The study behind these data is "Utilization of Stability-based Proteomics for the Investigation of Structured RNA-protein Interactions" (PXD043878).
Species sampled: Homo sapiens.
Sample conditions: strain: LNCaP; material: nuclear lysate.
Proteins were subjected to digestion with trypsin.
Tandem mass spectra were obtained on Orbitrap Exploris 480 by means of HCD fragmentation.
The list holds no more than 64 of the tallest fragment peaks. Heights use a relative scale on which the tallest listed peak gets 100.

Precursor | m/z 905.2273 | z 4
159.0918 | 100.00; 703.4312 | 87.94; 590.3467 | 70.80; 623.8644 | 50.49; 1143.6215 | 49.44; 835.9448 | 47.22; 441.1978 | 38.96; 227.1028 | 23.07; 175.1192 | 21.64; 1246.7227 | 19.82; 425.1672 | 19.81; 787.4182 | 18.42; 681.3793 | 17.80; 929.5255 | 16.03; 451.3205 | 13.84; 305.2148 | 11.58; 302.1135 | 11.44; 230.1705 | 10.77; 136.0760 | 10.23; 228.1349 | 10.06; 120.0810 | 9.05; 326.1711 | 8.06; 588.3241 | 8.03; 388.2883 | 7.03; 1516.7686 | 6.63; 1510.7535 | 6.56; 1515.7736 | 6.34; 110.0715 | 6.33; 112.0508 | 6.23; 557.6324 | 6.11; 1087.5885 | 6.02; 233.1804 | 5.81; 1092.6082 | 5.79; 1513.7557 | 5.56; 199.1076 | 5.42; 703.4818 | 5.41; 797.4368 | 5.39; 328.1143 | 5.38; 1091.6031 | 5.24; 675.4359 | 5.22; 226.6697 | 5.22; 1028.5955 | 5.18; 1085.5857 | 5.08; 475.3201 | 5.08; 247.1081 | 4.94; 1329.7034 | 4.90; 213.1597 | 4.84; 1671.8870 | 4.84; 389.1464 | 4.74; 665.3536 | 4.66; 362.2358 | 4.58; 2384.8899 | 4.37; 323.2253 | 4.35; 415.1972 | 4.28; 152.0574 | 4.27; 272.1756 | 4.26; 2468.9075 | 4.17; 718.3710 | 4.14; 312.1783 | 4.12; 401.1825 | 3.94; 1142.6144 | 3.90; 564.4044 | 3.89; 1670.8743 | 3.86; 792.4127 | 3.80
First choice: [TMTpro]-GLDIPEVDWIVQYDPPDDPK[TMTpro]EYIHR, 99%
Formula: C154[13C]14H251N35[15N]4O49
Precursor mass error: +2.8 ppm
Matched intensity: 82%
Bonds covered: 15 of 24
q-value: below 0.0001
Organism: Homo sapiens
Neutral mass: 3616.880 Da
Order not fixed by the main ion series: P5-E6, I10-D14, P16-D17, P19-E21, Y22-I23
Annotation: imm(H) 110.0715 | imm(Y) 136.0760 | imm(W) 159.0918 | y1 175.1192 | internal PE-CO 199.1076 | internal IV 213.1597 | internal PE 227.1028 | internal VQ 228.1349 | internal DW 302.1135 | intact tag 305.2148 | y2 312.1783 | internal DIP 326.1711 | internal PDD 328.1143 | b1 362.2358 | internal VDW 401.1825 | internal DWI 415.1972 | internal DPPD 425.1672 | internal PEVD 441.1978 | b2 475.3201 | y11^3+ 557.6324 | y4 588.3241 | b3 590.3467 | y7^2+ 623.8644 | a4 675.4359 | y8^2+ 681.3793 | b4 703.4312 | y10^2+ 787.4182 | y11^2+ 835.9448 | b6 929.5255 | b7 1028.5955 | b8 1143.6215 | y7 1246.7227 | b9 1329.7034 | b21^2+ 1515.7736 | y11 1670.8743 | y11 M+1 1671.8870